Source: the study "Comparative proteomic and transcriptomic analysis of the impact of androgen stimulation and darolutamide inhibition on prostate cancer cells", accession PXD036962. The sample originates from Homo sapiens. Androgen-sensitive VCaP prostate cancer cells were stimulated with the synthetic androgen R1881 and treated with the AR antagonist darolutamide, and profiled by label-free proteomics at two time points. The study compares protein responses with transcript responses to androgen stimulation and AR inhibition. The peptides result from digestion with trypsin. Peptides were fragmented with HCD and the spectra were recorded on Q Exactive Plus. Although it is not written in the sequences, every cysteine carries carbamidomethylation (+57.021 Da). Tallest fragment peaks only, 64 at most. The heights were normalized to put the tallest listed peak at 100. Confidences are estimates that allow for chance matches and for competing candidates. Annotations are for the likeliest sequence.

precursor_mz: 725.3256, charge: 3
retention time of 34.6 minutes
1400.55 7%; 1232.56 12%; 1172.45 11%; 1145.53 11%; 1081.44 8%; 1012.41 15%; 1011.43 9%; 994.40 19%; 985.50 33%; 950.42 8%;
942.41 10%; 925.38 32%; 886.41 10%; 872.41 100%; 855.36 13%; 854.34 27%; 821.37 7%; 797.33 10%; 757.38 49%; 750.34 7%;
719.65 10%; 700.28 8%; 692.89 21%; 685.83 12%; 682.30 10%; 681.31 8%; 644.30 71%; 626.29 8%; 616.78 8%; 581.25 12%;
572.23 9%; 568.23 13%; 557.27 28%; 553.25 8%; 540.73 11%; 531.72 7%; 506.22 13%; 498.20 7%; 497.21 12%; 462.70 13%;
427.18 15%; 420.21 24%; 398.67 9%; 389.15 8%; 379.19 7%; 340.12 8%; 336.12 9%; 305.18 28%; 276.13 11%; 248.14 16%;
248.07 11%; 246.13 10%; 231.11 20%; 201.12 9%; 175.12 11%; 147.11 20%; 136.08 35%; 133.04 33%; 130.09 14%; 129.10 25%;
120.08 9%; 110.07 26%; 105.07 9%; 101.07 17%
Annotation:
147.11  y1
305.18  y3
420.21  y4
557.27  y5
644.30  y6
757.38  y7
379.19  y7^2
872.41  y8
985.50  y9
1145.53  y10
1232.56  y11
616.78  y11^2
276.13  b2
942.41  b9
129.10  y1-H2O
130.09  y1-NH3
626.29  y6-H2O
581.25  b5-NH3
681.31  b6-H2O
682.30  b6-NH3
797.33  b7-NH3
398.67  b7-H2O^2
854.34  b8-NH3
427.18  b8-H2O^2
925.38  b9-NH3
462.70  b9-H2O^2
1011.43  b10-H2O
1012.41  b10-NH3
506.22  b10-H2O^2
1400.55  b13-NH3
700.28  b13-H2O^2
101.07  a1
248.14  a2
201.12  internal IS
248.07  internal SC
340.12  internal SHD
389.15  internal CID
110.07  imm. H
120.08  imm. F
133.04  imm. C(cam)
First choice: QFQGHTDGASCIDISHDGTK
Match confidence: 0.99
PTMs: only the fixed ones; Molecular formula: C89H136N28O34S; Monoisotopic mass: 2172.9494 Da; Error: +2.5 ppm; Cleavages seen: 11 of 19; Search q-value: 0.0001